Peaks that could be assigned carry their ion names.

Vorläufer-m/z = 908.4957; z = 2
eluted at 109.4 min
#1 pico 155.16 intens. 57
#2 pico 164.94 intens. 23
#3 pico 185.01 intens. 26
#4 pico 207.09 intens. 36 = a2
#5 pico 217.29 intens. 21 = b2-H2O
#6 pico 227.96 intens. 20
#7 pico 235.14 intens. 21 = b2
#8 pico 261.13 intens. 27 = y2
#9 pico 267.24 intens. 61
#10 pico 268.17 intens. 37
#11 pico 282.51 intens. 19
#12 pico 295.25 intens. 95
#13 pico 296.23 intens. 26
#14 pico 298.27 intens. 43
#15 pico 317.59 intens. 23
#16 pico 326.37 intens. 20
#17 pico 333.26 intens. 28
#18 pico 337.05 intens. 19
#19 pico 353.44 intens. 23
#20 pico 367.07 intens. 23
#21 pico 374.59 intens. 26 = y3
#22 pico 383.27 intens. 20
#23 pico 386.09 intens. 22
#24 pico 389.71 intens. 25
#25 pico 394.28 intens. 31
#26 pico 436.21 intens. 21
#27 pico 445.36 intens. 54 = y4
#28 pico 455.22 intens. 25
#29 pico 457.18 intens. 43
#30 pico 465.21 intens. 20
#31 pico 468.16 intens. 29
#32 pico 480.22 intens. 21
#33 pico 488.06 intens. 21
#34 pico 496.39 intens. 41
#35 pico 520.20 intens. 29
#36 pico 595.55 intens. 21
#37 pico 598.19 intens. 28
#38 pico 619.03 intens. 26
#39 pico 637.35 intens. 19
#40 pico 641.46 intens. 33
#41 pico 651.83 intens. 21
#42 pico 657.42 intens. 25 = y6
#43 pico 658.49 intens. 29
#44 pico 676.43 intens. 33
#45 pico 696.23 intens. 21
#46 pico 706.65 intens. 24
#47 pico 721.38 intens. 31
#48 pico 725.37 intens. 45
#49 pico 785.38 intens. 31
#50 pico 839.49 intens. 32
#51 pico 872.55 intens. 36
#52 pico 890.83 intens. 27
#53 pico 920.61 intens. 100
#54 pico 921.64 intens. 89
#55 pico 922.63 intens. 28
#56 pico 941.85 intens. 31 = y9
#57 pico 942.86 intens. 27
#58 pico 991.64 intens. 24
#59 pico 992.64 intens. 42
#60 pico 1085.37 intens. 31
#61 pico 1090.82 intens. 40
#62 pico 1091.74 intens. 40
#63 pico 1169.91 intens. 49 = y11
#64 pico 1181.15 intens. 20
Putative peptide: AYDPSLLDNVALVALNK
Conf.: 99%
Modifications: none | Elemental formula: C82H134N20O26 | Mass error: -0.5 ppm | Intensity explained: 14% | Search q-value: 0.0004 | Protein's organism: Deinococcus radiodurans | Precursor neutral mass: 1814.977 Da | Residues whose order the peaks leave open: A1-Y2, D3-L6, L7-D8, N9-A11, L12-V13, N16-K17

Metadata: Enzyme: trypsin. Fragmentation: HCD. The fragment scans are low resolution (about ±0.5 m/z).